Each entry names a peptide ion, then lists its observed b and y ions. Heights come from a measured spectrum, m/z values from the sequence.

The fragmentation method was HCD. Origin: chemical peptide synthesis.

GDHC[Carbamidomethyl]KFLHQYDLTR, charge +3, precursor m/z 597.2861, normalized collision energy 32
173.056 [0.023](b(2)) 175.119 [0.227](y(1)) 276.167 [0.091](y(2)) 310.115 [0.318](b(3)) 389.251 [0.489](y(3)) 398.203 [0.125](y(6)++) 429.700 [0.023](b(7)++) 466.733 [0.466](y(7)++) 470.145 [0.125](b(4)) 498.229 [0.341](b(8)++)
504.278 [0.307](y(4)) 523.275 [0.068](y(8)++) 562.259 [0.170](b(9)++) 596.809 [0.136](y(9)++) 643.790 [0.034](b(10)++) 660.857 [0.205](y(10)++) 667.341 [0.898](y(5)) 701.304 [0.091](b(11)++) 740.872 [0.364](y(11)++) 745.309 [0.068](b(6))
795.400 [1.000](y(6)) 808.370 [0.011](b(13)++) 809.401 [0.068](y(12)++) 858.393 [0.125](b(7)) 932.458 [0.330](y(7)) 995.452 [0.057](b(8)) 1045.542 [0.091](y(8)) 1192.611 [0.068](y(9))

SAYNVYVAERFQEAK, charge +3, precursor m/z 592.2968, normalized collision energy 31
147.113 [0.170](y(1)) 159.076 [0.340](b(2)) 218.150 [0.330](y(2)) 322.140 [0.100](b(3)) 347.193 [0.070](y(3)) 436.183 [0.080](b(4)) 489.754 [0.160](y(8)++) 535.251 [0.040](b(5)) 539.288 [0.410](y(9)++) 620.820 [1.000](y(10)++)
622.320 [0.020](y(5)) 670.354 [0.630](y(11)++) 727.375 [0.880](y(12)++) 778.421 [0.070](y(6)) 808.907 [0.880](y(13)++) 814.889 [0.040](b(14)++) 844.426 [0.060](y(14)++) 907.463 [0.080](y(7)) 978.500 [0.380](y(8)) 1077.569 [0.260](y(9))
1240.632 [0.250](y(10)) 1339.700 [0.020](y(11))

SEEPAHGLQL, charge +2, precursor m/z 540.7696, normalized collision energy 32
132.102 [0.140](y(1)) 217.082 [1.000](b(2)) 260.160 [0.050](y(2)) 346.124 [0.150](b(3)) 368.211 [0.030](y(7)++) 475.222 [0.030](b(9)++) 567.325 [0.200](y(5)) 638.362 [0.050](y(6)) 651.273 [0.040](b(6)) 708.295 [0.110](b(7))
735.415 [0.580](y(7)) 821.379 [0.220](b(8)) 864.457 [0.180](y(8)) 949.437 [0.110](b(9))

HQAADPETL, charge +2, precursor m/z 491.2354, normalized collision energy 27
132.102 [0.220](y(1)) 233.150 [0.700](y(2)) 266.125 [0.170](b(2)) 310.643 [0.080](b(6)++) 337.162 [0.060](b(3)) 362.192 [0.020](y(3)) 375.164 [0.050](b(7)++) 408.199 [0.080](b(4)) 425.688 [0.110](b(8)++) 459.245 [0.070](y(4))
523.226 [0.960](b(5)) 620.279 [0.110](b(6)) 749.321 [1.000](b(7)) 850.369 [0.150](b(8))

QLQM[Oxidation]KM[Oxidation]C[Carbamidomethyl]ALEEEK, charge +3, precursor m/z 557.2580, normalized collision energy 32
147.113 [0.330](y(1)) 242.150 [0.180](b(2)) 276.155 [0.550](y(2)) 324.166 [0.070](y(5)++) 370.208 [0.030](b(3)) 396.691 [0.220](b(6)++) 405.198 [0.230](y(3)) 439.700 [0.080](y(7)++) 513.218 [0.080](y(8)++) 517.244 [0.050](b(4))
534.241 [0.580](y(4)) 568.767 [0.050](b(9)++) 577.265 [0.370](y(9)++) 633.288 [0.030](b(10)++) 645.339 [0.030](b(5)) 647.325 [1.000](y(5)) 650.783 [0.480](y(10)++) 697.809 [0.030](b(11)++) 714.812 [0.130](y(11)++) 718.362 [0.440](y(6))
762.331 [0.040](b(12)++) 771.354 [0.080](y(12)++) 878.392 [0.580](y(7)) 1025.428 [0.150](y(8)) 1153.523 [0.040](y(9))

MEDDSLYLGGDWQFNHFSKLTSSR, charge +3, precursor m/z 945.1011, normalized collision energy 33
175.119 [0.240](y(1)) 261.090 [0.600](b(2)) 262.151 [0.150](y(2)) 349.183 [0.300](y(3)) 376.117 [0.260](b(3)) 450.231 [0.520](y(4)) 491.144 [0.210](b(4)) 531.788 [0.090](y(9)++) 563.315 [0.420](y(5)) 578.176 [0.120](b(5))
588.810 [0.080](y(10)++) 662.344 [0.080](y(11)++) 691.260 [0.140](b(6)) 691.410 [0.220](y(6)) 726.373 [0.100](y(12)++) 778.442 [0.730](y(7)) 819.413 [0.510](y(13)++) 876.926 [0.090](y(14)++) 905.437 [0.270](y(15)++) 925.510 [0.830](y(8))
933.948 [1.000](y(16)++) 990.490 [0.690](y(17)++) 1062.569 [0.530](y(9)) 1072.021 [0.330](y(18)++) 1128.563 [0.070](y(19)++) 1172.079 [0.060](y(20)++) 1176.612 [0.570](y(10)) 1287.106 [0.110](y(22)++) 1323.680 [0.550](y(11)) 1451.739 [0.230](y(12))
1866.888 [0.100](y(16))